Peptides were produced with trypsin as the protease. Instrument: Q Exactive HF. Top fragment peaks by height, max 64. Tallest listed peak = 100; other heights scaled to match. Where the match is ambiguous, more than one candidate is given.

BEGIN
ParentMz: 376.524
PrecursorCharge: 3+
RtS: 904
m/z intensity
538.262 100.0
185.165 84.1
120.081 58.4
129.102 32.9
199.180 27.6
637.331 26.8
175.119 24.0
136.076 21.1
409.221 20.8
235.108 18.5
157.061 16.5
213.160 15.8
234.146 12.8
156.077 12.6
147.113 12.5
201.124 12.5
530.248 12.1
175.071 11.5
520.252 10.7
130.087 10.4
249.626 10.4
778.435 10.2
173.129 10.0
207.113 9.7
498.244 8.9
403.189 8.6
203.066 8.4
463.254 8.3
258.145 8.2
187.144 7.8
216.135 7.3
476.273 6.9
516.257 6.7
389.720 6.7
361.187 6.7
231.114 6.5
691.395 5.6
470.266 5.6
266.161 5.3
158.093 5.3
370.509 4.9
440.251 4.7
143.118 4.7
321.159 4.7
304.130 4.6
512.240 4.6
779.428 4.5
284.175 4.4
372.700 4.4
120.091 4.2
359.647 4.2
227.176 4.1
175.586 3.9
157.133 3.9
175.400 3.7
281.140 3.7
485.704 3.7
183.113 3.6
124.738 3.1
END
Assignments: 147.113 is y1 +K | 234.146 is y2 +S | 476.273 is y4 +LE | 691.395 is y6 +SK | 778.435 is y7 +S | 389.720 is y7++ | 463.254 is y8++ +F | 203.066 is b2 +SD | 129.102 is y1-H2O | 130.087 is y1-NH3 | 216.135 is y2-H2O | 175.071 is a2 | 120.081 is imm F
Suggested sequence: SDFSSKLESK
Confidence: 99%
Competing matches: -
Calculated monoisotopic mass: 1126.5506 Da
Explained intensity: 25%
Bonds covered: 6 of 9
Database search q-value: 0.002
Order taken from the database: S1-D2, S5-K6, L7-E8